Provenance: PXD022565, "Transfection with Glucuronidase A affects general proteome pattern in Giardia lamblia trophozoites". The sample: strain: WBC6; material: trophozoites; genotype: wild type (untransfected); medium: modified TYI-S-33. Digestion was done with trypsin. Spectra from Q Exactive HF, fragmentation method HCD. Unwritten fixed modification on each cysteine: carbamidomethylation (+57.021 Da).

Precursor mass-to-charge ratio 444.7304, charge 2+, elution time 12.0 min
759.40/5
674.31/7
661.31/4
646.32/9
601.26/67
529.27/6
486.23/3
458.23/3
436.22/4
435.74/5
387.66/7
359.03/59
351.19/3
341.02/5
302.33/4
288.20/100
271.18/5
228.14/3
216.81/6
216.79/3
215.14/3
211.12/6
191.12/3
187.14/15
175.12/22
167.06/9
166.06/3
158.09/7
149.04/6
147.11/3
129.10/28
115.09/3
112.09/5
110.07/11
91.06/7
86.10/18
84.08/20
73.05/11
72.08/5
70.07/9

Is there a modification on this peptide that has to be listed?
None to report.

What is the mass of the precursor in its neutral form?
887.446 Da = 2 × (m/z − 1.00728).

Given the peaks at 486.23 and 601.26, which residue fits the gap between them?
The residue matching the gap of 115.03 is aspartate (D), residue mass 115.03.

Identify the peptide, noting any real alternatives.
- AREEDLR 98%

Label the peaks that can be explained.
86.10 is immonium L/I; 112.09 is immonium R-NH3; 158.09 is y1-NH3; 175.12 is y1; 211.12 is b2-NH3; 228.14 is b2; 271.18 is y2-NH3; 288.20 is y2; 436.22 is precursor-NH3++; 458.23 is a4; 486.23 is b4; 601.26 is b5; 661.31 is y5

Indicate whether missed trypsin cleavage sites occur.
Number missed: 1, directly after R2.